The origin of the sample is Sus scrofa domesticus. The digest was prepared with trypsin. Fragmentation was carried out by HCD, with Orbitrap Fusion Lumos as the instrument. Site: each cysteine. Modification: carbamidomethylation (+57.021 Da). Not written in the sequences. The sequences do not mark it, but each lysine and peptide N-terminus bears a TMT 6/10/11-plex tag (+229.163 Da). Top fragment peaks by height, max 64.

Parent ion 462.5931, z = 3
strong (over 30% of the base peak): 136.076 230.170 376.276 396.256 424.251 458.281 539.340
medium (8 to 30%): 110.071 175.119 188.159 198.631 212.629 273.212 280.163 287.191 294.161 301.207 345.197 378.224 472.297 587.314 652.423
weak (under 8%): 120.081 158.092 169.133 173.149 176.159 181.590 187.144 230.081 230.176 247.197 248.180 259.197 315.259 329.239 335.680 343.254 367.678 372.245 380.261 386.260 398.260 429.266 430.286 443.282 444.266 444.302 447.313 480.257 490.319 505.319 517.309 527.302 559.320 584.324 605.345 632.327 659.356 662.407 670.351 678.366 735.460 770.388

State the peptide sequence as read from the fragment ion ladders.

A precursor at m/z 462.5931 with charge 3+ means a neutral mass of 1384.757 Da.

y series | from C-terminus | start H2O + H+ (19.018):
y1 376.276: +357.258 = K(+229.16)
y2 539.340: +163.064 = Y
y3 652.423: +113.083 = L/I
Remaining mass between the last y ion and MH+: 733.34 = residues left unassigned

Series: b; read from: N-terminus; start: a proton (1.007):
b1 287.191: +286.184 = G with the terminal +229.16
b2 424.251: +137.060 = H
b3 587.314: +163.063 = Y

Across the two ladders, b 587.314 to the complement of y 652.423: 147.04 = M(+15.99)

The sequence assigned to this spectrum is GHYM[Oxidation]LYK, and its computed mass is 1384.758 Da. The mass differences alone cannot distinguish L from I.

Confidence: very strong
Labelled peaks:
| m/z | ion |
|---|---|
| 110.071 | immonium H |
| 136.076 | immonium Y |
| 212.629 | b2^2 |
| 230.170 | tag ion |
| 259.197 | a1 |
| 287.191 | b1 |
| 294.161 | b3^2 |
| 367.678 | b4^2 |
| 376.276 | y1 |
| 396.256 | a2 |
| 424.251 | b2 |
| 539.340 | y2 |
| 559.320 | a3 |
| 587.314 | b3 |
| 652.423 | y3 |
| 670.351 | b4-64 |
| 735.460 | y4-64 |